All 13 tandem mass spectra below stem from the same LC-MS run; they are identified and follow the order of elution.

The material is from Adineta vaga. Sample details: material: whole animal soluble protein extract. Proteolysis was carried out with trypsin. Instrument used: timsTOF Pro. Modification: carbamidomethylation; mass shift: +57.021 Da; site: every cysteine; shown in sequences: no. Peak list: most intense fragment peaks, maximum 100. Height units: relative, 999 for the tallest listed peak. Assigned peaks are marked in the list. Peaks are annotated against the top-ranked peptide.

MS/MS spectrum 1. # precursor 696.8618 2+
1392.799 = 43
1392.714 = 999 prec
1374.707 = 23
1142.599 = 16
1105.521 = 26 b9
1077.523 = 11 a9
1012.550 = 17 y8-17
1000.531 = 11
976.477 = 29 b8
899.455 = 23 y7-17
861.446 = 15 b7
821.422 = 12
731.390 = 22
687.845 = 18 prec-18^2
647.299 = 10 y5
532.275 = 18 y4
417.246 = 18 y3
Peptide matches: {"AYEILRDDELR": "fairly high"}
Matched intensity: 90%; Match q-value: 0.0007

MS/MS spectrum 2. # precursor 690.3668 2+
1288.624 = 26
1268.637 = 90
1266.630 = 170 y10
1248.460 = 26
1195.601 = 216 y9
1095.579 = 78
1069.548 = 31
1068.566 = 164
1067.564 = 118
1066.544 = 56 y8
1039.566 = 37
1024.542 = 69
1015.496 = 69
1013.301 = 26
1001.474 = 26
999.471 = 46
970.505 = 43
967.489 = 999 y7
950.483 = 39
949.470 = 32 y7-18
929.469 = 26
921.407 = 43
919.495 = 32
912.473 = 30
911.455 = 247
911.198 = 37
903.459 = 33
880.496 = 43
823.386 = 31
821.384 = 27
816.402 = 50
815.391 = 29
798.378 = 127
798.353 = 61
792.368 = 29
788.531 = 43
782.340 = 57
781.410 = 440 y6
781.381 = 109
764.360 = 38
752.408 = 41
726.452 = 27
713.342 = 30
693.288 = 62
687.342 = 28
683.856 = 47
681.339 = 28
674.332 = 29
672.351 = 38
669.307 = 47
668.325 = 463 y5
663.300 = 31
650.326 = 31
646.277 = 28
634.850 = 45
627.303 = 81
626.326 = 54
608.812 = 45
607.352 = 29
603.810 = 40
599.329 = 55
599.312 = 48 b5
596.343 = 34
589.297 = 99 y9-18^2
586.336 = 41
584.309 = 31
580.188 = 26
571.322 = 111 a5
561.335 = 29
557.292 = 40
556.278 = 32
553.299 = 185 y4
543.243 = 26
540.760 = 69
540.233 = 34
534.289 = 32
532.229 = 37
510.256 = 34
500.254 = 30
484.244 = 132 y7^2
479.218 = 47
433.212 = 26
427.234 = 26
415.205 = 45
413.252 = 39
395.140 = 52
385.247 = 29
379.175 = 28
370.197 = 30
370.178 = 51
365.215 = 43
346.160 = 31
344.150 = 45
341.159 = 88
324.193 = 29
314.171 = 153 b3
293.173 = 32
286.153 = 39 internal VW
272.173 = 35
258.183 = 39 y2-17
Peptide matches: {"LAEVWLDDYKK": "high"}
Matched intensity: 45%; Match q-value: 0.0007

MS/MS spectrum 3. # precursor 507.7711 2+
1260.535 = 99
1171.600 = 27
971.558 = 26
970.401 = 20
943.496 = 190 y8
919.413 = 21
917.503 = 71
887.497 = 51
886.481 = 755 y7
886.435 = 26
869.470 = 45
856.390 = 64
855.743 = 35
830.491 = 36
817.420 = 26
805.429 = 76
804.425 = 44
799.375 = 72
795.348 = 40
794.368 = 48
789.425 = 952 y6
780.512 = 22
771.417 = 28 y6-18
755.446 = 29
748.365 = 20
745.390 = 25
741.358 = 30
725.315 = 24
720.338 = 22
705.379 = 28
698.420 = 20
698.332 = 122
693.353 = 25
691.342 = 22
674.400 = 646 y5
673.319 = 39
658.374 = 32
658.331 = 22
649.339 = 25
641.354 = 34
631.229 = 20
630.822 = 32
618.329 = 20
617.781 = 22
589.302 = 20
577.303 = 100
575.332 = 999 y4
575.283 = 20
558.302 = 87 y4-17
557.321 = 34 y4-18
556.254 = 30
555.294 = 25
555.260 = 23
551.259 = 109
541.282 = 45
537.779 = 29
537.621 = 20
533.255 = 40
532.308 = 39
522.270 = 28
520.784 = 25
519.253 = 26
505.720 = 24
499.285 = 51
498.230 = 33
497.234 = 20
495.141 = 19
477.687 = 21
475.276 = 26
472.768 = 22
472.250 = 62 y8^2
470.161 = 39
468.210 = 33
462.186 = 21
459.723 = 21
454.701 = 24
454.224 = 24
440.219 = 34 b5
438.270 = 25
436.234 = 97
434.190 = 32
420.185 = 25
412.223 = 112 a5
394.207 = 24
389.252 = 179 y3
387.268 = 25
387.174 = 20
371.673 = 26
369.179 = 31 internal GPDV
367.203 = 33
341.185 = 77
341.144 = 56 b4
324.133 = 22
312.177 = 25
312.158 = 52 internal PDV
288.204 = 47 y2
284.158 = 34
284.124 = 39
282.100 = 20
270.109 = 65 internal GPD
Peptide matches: {"AGPDVWTLR": "high"}
Matched intensity: 59%; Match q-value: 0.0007

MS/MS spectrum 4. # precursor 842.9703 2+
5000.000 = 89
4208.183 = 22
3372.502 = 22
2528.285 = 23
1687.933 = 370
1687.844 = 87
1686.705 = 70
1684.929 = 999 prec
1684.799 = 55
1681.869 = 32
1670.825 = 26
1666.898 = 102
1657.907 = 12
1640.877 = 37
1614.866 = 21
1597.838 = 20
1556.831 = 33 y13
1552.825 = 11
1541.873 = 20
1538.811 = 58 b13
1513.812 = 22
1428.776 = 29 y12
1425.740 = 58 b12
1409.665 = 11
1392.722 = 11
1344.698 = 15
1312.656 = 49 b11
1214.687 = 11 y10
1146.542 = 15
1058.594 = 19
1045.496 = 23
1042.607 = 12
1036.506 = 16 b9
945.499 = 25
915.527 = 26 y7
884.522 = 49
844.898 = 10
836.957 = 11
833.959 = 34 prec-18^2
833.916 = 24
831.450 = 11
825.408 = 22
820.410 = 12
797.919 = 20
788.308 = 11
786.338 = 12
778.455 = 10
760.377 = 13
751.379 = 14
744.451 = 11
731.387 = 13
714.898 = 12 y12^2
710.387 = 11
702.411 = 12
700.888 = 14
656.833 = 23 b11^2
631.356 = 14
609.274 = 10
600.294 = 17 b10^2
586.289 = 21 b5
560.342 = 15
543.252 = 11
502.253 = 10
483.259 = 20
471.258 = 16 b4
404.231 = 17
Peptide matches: {"KQDVDAIHEYLLLK": "fairly high"}
Matched intensity: 47%; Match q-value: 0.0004

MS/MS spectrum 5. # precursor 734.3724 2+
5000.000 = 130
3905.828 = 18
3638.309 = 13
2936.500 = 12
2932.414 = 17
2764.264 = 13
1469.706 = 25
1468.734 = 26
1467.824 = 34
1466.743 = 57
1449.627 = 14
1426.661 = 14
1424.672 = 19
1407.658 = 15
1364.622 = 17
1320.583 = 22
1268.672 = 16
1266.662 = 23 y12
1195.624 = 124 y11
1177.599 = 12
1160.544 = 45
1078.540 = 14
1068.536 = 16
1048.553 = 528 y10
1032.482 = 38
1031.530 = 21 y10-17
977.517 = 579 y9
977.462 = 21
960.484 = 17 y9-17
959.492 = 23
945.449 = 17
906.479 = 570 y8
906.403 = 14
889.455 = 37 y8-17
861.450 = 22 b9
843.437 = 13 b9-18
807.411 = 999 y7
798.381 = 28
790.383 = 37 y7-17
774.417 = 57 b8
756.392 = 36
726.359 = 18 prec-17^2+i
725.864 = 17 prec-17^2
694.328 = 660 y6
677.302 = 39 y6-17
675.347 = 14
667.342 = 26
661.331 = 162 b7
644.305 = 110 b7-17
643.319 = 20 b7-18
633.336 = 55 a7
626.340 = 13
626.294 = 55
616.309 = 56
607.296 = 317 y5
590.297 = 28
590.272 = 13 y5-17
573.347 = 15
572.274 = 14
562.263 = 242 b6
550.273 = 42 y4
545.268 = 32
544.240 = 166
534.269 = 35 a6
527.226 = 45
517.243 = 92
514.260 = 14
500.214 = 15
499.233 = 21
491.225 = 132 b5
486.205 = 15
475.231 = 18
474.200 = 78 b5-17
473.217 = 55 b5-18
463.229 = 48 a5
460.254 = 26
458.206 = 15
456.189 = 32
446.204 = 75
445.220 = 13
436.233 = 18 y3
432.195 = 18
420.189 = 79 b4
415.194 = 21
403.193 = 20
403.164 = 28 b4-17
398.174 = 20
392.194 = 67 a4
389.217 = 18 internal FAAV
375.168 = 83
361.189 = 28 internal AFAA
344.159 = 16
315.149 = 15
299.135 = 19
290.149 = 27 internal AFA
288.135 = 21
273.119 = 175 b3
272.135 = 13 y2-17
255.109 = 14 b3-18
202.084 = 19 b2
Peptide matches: {"SNAFAAVISGNFNR": "high"}
Matched intensity: 76%; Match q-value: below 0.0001
Likely interfering peptide: FCQSFMSELYR (2+), giving 667.34: y5 | 798.38: y6 | 945.45: y7 | 1032.48: y8 | 1160.54: y9

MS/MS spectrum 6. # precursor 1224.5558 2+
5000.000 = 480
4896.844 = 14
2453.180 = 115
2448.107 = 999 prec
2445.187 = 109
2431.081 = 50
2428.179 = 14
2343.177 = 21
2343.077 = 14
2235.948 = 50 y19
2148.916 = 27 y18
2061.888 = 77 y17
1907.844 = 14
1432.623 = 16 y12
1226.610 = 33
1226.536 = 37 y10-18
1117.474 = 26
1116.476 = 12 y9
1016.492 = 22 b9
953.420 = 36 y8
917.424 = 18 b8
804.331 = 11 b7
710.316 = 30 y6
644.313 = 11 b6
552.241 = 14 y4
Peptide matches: {"LVSSPCCIVTSQYGWSATM(ox)ER": "high"}
Matched intensity: 60%; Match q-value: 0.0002

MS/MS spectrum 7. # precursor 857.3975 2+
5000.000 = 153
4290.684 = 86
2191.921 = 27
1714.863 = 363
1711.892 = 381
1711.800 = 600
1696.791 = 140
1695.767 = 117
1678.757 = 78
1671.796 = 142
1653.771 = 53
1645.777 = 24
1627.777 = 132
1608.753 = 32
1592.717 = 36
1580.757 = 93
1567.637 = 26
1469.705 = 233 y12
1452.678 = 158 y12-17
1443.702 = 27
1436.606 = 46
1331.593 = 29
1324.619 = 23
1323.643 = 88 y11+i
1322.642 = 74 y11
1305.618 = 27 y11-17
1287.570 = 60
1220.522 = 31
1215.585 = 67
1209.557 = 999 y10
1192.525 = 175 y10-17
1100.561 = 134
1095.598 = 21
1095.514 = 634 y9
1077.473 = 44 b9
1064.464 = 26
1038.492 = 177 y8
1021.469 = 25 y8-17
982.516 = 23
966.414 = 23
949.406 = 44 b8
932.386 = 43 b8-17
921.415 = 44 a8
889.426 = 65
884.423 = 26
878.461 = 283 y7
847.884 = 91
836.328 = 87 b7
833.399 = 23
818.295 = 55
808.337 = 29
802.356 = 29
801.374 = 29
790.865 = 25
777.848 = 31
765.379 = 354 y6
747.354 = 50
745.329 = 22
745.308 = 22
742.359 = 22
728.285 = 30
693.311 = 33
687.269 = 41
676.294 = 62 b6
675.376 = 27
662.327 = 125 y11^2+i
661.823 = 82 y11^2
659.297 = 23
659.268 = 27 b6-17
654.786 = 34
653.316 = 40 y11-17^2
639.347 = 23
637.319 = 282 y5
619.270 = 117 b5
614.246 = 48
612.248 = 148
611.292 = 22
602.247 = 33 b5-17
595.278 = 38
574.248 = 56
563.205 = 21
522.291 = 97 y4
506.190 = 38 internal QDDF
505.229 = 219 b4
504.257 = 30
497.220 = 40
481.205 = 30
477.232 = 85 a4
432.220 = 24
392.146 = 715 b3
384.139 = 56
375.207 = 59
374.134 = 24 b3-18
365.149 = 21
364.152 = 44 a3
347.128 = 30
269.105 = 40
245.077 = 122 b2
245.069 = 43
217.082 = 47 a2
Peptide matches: {"DEFINGCLQDDFLK": "high"}
Matched intensity: 56%; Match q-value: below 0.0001

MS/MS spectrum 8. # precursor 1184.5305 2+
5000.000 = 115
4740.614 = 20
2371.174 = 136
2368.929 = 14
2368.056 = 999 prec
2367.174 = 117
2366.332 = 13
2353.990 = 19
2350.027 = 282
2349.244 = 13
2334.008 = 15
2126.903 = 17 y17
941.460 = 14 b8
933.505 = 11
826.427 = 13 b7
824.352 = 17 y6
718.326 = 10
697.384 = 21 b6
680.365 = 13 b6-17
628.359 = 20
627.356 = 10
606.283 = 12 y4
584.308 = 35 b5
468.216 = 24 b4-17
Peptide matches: {"QLQDVIEDQMCLASMHYMR": "fairly high"}
Matched intensity: 59%; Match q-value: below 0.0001

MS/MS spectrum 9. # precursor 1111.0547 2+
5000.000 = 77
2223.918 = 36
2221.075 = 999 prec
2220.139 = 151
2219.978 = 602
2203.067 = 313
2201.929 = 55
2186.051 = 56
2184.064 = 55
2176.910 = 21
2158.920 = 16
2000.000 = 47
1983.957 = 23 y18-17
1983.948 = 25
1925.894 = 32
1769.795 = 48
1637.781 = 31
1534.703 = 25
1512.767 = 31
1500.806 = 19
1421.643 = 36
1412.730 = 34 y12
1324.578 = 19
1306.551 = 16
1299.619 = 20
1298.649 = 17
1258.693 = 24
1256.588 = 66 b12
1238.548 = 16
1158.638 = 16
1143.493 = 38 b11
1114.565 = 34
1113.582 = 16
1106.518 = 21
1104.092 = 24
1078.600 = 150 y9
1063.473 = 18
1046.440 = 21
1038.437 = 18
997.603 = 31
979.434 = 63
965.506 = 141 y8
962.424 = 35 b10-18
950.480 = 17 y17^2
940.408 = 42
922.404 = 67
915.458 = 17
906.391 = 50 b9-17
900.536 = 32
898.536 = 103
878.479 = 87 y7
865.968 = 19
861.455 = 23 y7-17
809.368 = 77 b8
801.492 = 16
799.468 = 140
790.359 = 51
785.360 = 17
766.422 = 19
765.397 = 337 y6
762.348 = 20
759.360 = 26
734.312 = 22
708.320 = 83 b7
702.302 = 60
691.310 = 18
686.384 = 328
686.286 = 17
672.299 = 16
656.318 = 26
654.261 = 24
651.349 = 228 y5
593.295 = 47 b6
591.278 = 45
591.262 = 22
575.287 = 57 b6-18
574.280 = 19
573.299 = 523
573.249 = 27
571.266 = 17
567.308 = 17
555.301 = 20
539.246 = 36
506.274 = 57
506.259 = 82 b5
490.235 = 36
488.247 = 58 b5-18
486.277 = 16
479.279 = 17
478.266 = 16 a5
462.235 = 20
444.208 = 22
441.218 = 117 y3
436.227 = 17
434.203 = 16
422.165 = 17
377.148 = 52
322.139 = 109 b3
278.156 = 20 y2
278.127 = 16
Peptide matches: {"GYTLASDTNGYLSINPLYMK": "high"}
Matched intensity: 41%; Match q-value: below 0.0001
Likely interfering peptide: DFNLTENQTCVVILPDSVR (2+), giving 377.15: b3 | 573.30: y5 | 591.28: b5 | 686.38: y6 | 799.47: y7 | 898.54: y8 | 997.60: y9 | 1063.47: b9 | 1421.64: b12

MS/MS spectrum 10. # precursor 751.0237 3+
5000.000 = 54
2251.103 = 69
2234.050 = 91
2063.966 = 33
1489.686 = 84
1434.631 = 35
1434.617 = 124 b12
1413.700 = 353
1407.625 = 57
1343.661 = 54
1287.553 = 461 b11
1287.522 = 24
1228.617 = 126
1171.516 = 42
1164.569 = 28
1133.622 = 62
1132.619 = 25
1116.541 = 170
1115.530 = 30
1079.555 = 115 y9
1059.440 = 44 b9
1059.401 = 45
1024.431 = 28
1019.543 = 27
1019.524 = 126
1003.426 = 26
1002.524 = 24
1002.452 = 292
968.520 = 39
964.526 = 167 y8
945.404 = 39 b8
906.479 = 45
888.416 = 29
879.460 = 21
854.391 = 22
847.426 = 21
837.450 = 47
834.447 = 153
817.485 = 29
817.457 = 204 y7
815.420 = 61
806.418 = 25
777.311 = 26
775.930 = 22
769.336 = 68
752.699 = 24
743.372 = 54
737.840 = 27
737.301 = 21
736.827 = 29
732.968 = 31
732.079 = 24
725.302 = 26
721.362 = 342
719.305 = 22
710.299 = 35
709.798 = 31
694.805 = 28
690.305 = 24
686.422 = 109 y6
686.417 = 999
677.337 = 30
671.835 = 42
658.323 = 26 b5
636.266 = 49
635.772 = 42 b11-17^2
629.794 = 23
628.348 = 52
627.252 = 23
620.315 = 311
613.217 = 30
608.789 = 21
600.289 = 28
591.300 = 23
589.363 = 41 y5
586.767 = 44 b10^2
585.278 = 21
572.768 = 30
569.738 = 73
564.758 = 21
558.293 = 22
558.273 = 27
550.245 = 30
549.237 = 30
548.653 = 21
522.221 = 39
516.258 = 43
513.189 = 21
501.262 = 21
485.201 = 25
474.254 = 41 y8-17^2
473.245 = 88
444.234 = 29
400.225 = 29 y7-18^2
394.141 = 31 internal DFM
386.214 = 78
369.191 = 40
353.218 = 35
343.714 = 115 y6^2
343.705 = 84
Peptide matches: {"WDDLKGDDNLDFMPTILSR": "fairly high"}
Matched intensity: 22%; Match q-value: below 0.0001
Likely interfering peptide: HLYTLDSGDIINALTFSPNR (3+), giving 386.21: y3 | 473.25: y4 | 620.32: y5 | 628.35: b5 | 721.36: y6 | 743.37: b6 | 834.45: y7 | 1002.45: b9 | 1019.52: y9 | 1132.62: y10 | 1228.62: b11 | 1413.70: b13

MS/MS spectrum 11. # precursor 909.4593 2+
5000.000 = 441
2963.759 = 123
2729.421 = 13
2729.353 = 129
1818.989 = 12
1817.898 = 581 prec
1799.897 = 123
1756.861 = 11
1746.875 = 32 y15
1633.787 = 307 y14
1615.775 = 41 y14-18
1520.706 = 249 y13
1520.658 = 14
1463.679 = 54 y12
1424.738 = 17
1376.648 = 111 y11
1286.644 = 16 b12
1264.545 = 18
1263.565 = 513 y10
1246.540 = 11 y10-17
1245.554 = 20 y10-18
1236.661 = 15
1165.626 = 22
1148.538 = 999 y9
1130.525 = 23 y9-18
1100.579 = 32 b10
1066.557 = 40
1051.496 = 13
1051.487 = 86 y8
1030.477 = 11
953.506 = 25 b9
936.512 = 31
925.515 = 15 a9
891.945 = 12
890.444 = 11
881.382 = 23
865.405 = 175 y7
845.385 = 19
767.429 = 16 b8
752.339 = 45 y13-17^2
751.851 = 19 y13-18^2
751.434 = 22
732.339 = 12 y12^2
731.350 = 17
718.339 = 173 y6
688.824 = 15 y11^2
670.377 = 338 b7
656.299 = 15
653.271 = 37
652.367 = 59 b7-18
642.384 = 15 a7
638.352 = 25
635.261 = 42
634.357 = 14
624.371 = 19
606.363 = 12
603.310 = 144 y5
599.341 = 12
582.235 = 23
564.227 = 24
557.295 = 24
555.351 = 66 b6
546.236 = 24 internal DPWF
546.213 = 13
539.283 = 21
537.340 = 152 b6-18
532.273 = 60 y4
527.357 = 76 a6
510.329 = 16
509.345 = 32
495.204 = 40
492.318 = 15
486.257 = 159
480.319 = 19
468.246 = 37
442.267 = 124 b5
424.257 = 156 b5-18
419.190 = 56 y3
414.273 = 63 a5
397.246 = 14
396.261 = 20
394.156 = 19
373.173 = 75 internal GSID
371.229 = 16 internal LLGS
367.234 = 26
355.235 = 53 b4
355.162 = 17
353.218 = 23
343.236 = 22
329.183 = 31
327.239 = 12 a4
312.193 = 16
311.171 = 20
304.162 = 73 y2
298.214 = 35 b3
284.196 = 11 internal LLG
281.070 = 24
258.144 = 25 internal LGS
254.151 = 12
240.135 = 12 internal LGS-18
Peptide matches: {"ALLGSIDPWFDALDER": "high"}
Matched intensity: 72%; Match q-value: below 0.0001

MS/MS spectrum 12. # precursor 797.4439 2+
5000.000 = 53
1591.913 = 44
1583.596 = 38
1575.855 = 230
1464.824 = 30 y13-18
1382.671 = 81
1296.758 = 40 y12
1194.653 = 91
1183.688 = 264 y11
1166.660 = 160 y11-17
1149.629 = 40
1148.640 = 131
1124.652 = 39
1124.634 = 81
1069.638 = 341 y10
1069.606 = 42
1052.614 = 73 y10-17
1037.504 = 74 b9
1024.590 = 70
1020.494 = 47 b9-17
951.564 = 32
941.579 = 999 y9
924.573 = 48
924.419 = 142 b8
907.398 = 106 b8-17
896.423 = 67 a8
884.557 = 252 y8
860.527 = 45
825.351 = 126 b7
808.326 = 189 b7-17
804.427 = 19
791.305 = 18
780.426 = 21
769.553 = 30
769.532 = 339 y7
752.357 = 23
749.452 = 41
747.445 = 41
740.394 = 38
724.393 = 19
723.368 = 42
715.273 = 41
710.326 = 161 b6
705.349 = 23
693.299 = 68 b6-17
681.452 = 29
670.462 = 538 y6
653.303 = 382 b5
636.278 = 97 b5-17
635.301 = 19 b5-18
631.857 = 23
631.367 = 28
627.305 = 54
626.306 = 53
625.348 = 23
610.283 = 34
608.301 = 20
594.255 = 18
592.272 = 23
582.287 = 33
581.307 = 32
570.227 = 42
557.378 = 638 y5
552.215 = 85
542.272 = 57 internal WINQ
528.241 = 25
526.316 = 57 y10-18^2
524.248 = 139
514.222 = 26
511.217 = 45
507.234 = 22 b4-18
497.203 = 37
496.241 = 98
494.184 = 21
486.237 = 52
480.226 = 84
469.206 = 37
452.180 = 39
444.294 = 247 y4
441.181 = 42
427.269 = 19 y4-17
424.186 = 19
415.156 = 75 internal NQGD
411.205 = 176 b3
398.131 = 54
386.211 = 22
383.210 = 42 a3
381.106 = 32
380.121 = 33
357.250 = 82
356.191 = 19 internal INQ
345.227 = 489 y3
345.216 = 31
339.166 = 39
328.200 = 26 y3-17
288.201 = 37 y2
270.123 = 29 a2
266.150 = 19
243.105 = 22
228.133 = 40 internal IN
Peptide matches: {"(pyro)-QWINQGDVILVGLR": "high"}
Matched intensity: 69%; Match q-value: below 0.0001

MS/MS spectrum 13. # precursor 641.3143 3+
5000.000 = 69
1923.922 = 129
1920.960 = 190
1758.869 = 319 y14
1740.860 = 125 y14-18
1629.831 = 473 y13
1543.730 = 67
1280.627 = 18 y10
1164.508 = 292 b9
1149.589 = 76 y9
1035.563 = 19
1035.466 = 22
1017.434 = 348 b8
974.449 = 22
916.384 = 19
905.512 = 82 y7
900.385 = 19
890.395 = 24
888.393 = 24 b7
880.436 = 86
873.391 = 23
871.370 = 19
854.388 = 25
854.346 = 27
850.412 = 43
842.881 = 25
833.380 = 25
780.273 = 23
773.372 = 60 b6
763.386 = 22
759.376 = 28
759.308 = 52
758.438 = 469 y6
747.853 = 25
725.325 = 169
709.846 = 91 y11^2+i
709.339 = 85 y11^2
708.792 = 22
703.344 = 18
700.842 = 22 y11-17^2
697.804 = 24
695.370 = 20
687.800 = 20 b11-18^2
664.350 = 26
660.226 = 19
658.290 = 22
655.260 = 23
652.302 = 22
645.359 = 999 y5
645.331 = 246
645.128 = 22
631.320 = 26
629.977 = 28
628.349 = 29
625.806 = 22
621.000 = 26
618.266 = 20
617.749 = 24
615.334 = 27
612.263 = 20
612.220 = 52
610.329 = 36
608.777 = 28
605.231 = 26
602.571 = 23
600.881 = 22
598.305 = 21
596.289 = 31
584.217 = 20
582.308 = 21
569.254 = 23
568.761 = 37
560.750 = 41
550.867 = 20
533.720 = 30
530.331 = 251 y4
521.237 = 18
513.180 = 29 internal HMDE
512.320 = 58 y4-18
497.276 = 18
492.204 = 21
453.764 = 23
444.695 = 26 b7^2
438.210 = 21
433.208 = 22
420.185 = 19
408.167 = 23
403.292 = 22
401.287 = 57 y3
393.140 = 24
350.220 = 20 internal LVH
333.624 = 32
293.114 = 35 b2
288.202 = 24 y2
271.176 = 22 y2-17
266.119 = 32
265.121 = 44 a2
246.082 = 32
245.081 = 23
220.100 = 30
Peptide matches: {"YELVHMDEFIDELLR": "high"}
Matched intensity: 61%; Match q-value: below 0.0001